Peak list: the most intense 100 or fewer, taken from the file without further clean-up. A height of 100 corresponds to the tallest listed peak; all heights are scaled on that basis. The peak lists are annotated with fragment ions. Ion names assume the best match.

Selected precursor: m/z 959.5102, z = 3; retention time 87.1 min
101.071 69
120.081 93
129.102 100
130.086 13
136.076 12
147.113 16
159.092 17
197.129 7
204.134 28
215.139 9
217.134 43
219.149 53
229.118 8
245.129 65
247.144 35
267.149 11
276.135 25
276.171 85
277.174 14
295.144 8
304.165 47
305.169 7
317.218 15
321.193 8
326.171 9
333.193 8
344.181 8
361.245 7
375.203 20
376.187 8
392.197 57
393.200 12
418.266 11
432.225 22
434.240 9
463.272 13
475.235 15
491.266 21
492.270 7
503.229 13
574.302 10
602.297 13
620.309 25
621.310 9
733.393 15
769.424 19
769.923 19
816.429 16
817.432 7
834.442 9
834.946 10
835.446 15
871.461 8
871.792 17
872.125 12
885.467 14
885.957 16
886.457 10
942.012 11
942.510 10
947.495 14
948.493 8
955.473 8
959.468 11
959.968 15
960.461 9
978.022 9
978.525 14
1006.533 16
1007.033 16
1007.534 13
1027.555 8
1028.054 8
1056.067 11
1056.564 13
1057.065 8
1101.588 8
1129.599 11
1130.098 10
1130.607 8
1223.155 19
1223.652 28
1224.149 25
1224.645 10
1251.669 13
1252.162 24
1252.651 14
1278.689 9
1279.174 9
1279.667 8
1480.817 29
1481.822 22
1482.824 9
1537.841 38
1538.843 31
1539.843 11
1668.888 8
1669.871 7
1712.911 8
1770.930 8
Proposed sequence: none found
Precursor neutral mass: 2875.509 Da

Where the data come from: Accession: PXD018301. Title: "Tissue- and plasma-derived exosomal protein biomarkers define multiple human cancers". Species in the dataset: Homo sapiens and Mus musculus. Conditions of this sample: strain: AsPC-1 (pancreatic cancer cell line); material: exosomes from cell culture supernatant; extract: sequential ultracentrifugation, tryptic digest. Proteins were cut into peptides with trypsin. Fragment ions were generated by HCD.